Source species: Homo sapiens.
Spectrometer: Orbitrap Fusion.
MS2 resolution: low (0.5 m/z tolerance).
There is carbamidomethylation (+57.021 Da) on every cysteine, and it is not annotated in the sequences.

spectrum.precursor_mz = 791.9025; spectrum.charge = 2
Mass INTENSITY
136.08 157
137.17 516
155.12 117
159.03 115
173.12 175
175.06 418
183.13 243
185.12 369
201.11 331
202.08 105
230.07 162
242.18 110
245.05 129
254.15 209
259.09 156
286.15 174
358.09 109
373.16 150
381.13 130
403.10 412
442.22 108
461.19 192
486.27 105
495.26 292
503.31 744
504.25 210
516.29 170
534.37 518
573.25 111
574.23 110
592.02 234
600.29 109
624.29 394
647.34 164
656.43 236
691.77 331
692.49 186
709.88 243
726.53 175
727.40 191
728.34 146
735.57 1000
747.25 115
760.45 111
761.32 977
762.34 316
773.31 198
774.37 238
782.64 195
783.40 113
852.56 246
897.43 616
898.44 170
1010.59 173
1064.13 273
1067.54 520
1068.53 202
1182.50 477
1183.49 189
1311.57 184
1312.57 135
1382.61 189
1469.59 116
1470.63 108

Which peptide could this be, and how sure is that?
ISAEDGLK[Label:13C(6)15N(2)]HEYFR[Label:13C(6)15N(4)]
Chance of being right: 99%
Runners-up: none

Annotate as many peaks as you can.
735.57 = y_12++; 761.32 = y_5; 897.43 = y_6; 1067.54 = y_8; 534.37 = y_8++; 1182.50 = y_9; 624.29 = y_4; 185.12 = y_1; 691.77 = y_11++; 201.11 = b_2; 762.34 = y_5 isotope; 495.26 = y_3; 183.13 = b_2-H2O; 656.43 = y_10++; 592.02 = y_9++; 254.15 = b_3-H2O; 1068.53 = y_8 isotope; 1183.49 = y_9 isotope; 1382.61 = y_11; 1311.57 = y_10; 173.12 = a_2; 1010.59 = y_7; 898.44 = y_6 isotope; 516.29 = b_5; 136.08 = immonium Y; 373.16 = a_4; 1312.57 = y_10 isotope; 1469.59 = y_12; 573.25 = b_6; 1470.63 = y_12 isotope

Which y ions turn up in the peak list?
y1, y3, y4, y5, y6, y7, y8, y9, y10, y11 and y12.